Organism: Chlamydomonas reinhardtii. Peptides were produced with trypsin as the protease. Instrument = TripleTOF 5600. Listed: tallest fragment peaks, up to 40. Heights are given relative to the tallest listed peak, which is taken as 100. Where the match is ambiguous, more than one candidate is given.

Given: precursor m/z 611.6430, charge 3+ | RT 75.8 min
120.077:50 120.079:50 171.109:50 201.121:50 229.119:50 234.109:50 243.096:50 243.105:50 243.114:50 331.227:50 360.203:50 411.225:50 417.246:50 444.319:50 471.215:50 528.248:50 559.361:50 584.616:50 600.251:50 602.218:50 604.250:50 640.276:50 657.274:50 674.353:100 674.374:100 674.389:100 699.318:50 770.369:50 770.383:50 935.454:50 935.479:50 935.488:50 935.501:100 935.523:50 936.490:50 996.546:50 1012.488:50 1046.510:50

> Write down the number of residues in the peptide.
Number of residues: 16.

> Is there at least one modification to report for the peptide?
The answer is no.

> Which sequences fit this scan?
* VENQEGIQNFDDILAK, probability 0.99

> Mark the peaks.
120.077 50 none
120.079 50 Imm-F
171.109 50 none
201.121 50 a2
229.119 50 b2
234.109 50 none
243.096 50 none
243.105 50 none
243.114 50 none
331.227 50 none
360.203 50 none
411.225 50 y7++
417.246 50 none
444.319 50 y4
471.215 50 b4
528.248 50 none
559.361 50 none
584.616 50 none
600.251 50 b5
602.218 50 none
604.250 50 none
640.276 50 none
657.274 50 b6
674.353 100 none
674.374 100 y6
674.389 100 none
699.318 50 none
770.369 50 b7
770.383 50 none
935.454 50 none
935.479 50 y8
935.488 50 none
935.501 100 none
935.523 50 none
936.490 50 none
996.546 50 none
1012.488 50 b9
1046.510 50 y9-NH3

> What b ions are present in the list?
b2, b4, b5, b6, b7 and b9.

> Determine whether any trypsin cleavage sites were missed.
The peptide contains none.

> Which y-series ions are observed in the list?
y4, y6, y7 and y8.